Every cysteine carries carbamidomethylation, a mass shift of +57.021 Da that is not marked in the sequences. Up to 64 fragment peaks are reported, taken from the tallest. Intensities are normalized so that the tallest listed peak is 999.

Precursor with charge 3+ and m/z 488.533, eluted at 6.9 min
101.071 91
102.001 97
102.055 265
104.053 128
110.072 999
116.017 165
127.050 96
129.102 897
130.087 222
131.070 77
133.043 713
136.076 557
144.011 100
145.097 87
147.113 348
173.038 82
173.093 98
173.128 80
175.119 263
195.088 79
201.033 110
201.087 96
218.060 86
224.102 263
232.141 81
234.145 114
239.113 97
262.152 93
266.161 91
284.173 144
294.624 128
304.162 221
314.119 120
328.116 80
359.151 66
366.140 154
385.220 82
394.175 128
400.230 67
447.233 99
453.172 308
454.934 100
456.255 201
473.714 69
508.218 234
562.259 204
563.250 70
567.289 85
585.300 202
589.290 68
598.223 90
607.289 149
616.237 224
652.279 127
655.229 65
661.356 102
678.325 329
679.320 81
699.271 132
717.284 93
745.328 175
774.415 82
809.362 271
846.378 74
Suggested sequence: CGENGHMAVNCSK
Estimated confidence: near certain, 99%
Mods: only the fixed ones | Formula: C55H90N20O21S3 | Bond coverage: 10 of 12 | Protein: CCHC-type zinc finger nucleic acid binding protein (Zcchc13, Q9D548) | Protein positions: 133-145 | Protein's organism: Mus musculus | Neutral mass: 1462.577 Da
Peak annotations: 147.11 is y1; 234.15 is y2; 394.18 is y3; 508.22 is y4; 607.29 is y5; 678.33 is y6; 809.36 is y7; 473.71 is y8++; 652.28 is y12++; 218.06 is b2; 655.23 is b6; 328.12 is b6++; 129.10 is y1-H2O; 130.09 is y1-NH3; 133.04 is a1; 102.06 is imm(E); 104.05 is imm(M); 110.07 is imm(H)

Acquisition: organism=Mus musculus. Recorded for this sample: strain: C57BL/6; material: testis lysate; treatment: anti-TSSK2 immunoprecipitation; extract: co-immunoprecipitation on Protein G beads. Protease used: trypsin. Fragment spectra were generated by HCD and measured on Q Exactive HF.